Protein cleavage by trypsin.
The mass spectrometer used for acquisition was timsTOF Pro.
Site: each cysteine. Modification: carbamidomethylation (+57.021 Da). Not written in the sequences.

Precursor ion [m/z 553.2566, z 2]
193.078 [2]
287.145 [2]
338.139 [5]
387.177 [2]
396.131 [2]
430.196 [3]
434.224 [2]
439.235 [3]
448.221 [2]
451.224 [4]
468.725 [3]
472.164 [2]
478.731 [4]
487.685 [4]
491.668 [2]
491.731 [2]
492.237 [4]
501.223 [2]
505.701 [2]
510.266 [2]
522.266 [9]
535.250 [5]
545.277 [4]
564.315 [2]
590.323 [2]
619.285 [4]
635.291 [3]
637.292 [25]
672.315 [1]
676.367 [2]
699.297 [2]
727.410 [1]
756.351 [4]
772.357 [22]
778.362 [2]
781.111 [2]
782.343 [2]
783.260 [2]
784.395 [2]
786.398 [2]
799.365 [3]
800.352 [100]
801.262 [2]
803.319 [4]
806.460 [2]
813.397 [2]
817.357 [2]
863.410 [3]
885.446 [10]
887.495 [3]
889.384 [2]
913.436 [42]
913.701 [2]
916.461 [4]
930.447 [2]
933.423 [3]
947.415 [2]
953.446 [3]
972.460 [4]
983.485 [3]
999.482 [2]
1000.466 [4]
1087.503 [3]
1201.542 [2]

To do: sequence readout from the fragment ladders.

The precursor m/z of 553.2566 at charge 2+ translates to a neutral mass of 1104.499 Da.

b fragments, read from the N-terminus, starting with one proton (1.007):
b? 338.139: +337.132 = an unassigned stretch
b? 451.224: +113.085 = L/I
b? 522.266: +71.042 = A
b? 637.292: +115.026 = D
b? 800.352: +163.060 = Y
b? 913.436: +113.084 = L/I
b? 1000.466: +87.030 = S
What remains between the final b ion and the whole peptide (MH+, less water)? 87.03 = S

Result: <337.132>LADYLSS, incomplete where a mass is shown. Any L could be I.

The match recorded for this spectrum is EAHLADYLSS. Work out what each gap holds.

- EAH: calculated 337.139, observed 337.132
Its calculated mass is 1104.509 Da, and the precursor gives 1104.499.

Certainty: 0.99
What each peak is: [(193.078, "y2"), (338.139, "b3"), (451.224, "b4"), (522.266, "b5"), (637.292, "b6"), (800.352, "b7"), (913.436, "b8"), (1000.466, "b9"), (619.285, "b6-H2O"), (782.343, "b7-H2O"), (448.221, "b8-H2O²⁺"), (491.731, "b9-H2O²⁺"), (772.357, "a7"), (885.446, "a8")]